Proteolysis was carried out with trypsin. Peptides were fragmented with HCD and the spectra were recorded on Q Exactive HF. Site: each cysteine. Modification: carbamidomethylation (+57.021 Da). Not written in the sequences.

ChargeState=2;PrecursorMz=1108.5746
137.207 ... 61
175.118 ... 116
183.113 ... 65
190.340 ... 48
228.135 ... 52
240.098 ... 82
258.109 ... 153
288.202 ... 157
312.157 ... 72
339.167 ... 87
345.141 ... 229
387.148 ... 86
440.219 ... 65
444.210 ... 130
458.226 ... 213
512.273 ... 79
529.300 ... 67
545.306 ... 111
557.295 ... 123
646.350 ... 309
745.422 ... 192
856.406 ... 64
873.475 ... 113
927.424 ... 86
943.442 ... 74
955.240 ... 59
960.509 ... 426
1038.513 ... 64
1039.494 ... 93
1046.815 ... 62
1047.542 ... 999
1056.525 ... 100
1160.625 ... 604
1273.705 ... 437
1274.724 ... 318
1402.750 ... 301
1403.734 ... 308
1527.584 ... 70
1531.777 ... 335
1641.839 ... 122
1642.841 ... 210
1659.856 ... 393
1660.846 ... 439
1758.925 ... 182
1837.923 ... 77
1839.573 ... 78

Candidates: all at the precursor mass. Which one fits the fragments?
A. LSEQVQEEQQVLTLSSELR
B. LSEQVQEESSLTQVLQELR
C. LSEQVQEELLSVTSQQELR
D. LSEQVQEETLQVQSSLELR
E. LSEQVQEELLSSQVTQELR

E

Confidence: almost certain
Interpreted peaks: 175.118 y1, 183.113 b2-H2O, 228.135 int(QV), 240.098 int(EQ-H2O), 258.109 int(EQ), 288.202 y2, 312.157 b3-H2O, 345.141 int(SEQ), 387.148 int(QEE), 440.219 b4-H2O, 444.210 int(SEQV), 458.226 b4, 529.300 a5, 545.306 y4, 557.295 b5, 646.350 y5, 745.422 y6, 873.475 y7, 943.442 b8, 960.509 y8, 1038.513 b9-H2O, 1039.494 b9-NH3, 1047.542 y9, 1056.525 b9, 1160.625 y10, 1273.705 y11, 1402.750 y12, 1531.777 y13, 1641.839 y14-H2O, 1642.841 y14-NH3, 1659.856 y14, 1660.846 y14 isotope, 1758.925 y15